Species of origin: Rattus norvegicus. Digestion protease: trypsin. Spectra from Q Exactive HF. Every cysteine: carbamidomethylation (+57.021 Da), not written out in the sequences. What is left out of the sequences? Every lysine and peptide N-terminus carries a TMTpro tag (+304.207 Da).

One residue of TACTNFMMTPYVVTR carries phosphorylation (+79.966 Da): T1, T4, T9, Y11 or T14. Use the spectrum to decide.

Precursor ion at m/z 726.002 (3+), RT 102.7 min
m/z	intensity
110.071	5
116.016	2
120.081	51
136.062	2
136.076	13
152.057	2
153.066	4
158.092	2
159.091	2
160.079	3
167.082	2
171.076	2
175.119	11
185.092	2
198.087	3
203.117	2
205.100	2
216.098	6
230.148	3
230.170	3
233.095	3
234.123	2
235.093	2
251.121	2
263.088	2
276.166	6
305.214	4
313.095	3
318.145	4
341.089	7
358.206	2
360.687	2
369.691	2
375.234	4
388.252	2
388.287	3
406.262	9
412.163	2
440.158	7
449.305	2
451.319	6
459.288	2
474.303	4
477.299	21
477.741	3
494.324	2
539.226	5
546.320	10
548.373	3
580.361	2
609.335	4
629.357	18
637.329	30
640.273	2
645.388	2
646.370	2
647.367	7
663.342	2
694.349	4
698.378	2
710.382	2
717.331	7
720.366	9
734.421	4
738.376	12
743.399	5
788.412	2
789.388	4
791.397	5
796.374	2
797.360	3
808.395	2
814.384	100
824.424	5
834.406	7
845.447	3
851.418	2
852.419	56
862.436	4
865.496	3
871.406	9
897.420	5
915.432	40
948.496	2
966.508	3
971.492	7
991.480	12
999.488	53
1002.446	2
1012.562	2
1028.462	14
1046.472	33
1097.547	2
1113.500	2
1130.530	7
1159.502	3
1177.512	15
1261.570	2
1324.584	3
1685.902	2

Modified at Y11: TACTNFMMTPY(+79.97)VVTR. Fits Y11, not T9: y5 at 717.331 and y6 at 814.384. ion(s): y2 at 276.166, y3 at 375.234 and y4 at 474.303 | fits: Y11 | does not fit: T14. Fits Y11, not T4: y6 at 814.384, b5 at 852.419 and b6 at 999.488.

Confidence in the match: 99%
Annotation: 175.119 (y1), 276.166 (y2), 375.234 (y3), 474.303 (y4), 717.331 (y5), 814.384 (y6), 915.432 (y7), 1046.472 (y8), 1177.512 (y9), 1324.584 (y10), 406.262 (b1), 477.299 (b2), 637.329 (b3), 738.376 (b4), 852.419 (b5), 999.488 (b6), 1130.530 (b7), 1261.570 (b8), 158.092 (y1-NH3), 358.206 (y3-NH3), 796.374 (y6-H2O), 797.360 (y6-NH3), 897.420 (y7-H2O), 1028.462 (y8-H2O), 1159.502 (y9-H2O), 459.288 (b2-H2O), 720.366 (b4-H2O), 834.406 (b5-H2O), 1113.500 (b7-NH3), 449.305 (a2), 609.335 (a3), 710.382 (a4), 824.424 (a5), 971.492 (a6), 198.087 (TN-H2O internal), 205.100 (MT-CO internal), 216.098 (TN internal), 233.095 (MT internal), 235.093 (MM-CO internal), 263.088 (MM internal), 313.095 (PY(+79.97)-CO internal), 341.089 (PY(+79.97) internal), 440.158 (PY(+79.97)V internal), 539.226 (PY(+79.97)VV internal), 640.273 (PY(+79.97)VVT internal), 120.081 (F immonium), 136.076 (Y immonium), 305.214 (cleaved tag)